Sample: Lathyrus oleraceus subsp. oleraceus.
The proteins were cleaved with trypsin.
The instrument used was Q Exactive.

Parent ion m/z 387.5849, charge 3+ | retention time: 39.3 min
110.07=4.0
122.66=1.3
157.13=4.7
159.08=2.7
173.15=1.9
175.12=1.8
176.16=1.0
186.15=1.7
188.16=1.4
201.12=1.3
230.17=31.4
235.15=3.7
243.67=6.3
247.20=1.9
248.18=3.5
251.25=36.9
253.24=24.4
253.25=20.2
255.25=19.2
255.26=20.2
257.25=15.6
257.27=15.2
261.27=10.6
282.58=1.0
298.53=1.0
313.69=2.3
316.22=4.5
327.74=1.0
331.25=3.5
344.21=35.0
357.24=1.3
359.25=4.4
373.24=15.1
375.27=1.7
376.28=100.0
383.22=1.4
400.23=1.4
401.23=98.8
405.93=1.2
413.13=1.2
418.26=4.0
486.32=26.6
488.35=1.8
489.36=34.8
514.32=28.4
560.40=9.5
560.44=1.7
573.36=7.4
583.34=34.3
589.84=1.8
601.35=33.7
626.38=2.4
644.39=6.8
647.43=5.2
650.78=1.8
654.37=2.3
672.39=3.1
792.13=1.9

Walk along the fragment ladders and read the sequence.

The precursor sits at m/z 387.5849 with charge 3+, so the neutral mass is 1159.733 Da.

Starting from water plus a proton (19.018), the y series reads from the C-terminus:
y1 376.28: +357.26 = K(+229.16)
y2 489.36: +113.08 = L/I
y3 560.40: +71.04 = A
y4 647.43: +87.03 = S
How far from the last y ion to MH+? 513.31 = possibly F + H, or Q + R, after taking off the terminal +229.16 (order not shown)

b series from the N-terminal end, starting value H+ (1.007):
b1 344.21: +343.20 = N with the terminal +229.16
b2 401.23: +57.02 = G
b3 514.32: +113.09 = L/I
b4 601.35: +87.03 = S
b5 672.39: +71.04 = A
What is left from the last b ion to MH+ less water: 470.34 = possibly K(+229.16) + L/I (order not shown)

The peptide comes out as (+229.16)-NGISAIK(+229.16), calculated mass 1159.733 Da. The mass differences alone cannot distinguish L from I.

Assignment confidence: 0.99
Ion assignments:
376.28 → y1+
401.23 → b2+
344.21 → b1+
489.36 → y2+
583.34 → b4-H2O+
601.35 → b4+
230.17 → intact tag
514.32 → b3+
486.32 → a3+
373.24 → a2+
560.40 → y3+
573.36 → a4+
644.39 → a5+
647.43 → y4+
316.22 → a1+
359.25 → y1-NH3+
672.39 → b5+
159.08 → int(SA)
654.37 → b5-H2O+
383.22 → b2-H2O+
201.12 → int(IS)